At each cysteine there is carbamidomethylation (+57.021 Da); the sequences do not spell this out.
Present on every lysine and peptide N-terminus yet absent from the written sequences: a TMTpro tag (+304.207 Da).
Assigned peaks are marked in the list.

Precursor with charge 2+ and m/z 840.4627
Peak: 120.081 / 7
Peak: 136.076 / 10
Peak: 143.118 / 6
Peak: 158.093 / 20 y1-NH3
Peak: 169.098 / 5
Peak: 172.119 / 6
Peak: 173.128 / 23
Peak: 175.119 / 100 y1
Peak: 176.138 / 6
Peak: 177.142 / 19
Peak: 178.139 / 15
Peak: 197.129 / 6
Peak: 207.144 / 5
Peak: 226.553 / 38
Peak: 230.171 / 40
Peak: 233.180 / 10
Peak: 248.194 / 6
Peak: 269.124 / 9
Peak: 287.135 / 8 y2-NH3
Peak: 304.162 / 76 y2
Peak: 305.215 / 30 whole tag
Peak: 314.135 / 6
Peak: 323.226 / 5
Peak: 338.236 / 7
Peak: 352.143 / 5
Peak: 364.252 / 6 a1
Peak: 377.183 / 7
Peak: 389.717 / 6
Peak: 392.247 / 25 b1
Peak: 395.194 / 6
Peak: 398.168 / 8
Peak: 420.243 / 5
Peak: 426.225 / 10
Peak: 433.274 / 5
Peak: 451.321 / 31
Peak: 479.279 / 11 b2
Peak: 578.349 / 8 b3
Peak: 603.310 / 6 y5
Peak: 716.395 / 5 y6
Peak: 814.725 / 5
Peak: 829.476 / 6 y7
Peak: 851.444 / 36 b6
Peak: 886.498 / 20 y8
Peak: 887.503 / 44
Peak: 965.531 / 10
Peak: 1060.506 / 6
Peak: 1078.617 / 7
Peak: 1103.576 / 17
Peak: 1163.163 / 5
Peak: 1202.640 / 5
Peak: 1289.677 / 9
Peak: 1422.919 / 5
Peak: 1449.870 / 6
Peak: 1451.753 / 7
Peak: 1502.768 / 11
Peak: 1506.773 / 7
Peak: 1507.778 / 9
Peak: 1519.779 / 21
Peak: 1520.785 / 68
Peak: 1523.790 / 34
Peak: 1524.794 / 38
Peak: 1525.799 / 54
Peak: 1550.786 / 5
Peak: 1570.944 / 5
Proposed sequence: SSVSEGILAVEER (99%)
PTMs: only the fixed ones; Error: +2.8 ppm; Bonds covered: 9 of 12; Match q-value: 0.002; Stretches of unproven order: S4-E5, A9-E11

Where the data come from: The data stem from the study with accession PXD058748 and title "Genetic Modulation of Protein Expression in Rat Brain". Material from Rattus norvegicus was analysed. Sample details: material: whole brain. The protease here was trypsin. Instrument used: Orbitrap Fusion. Fragmentation used: HCD.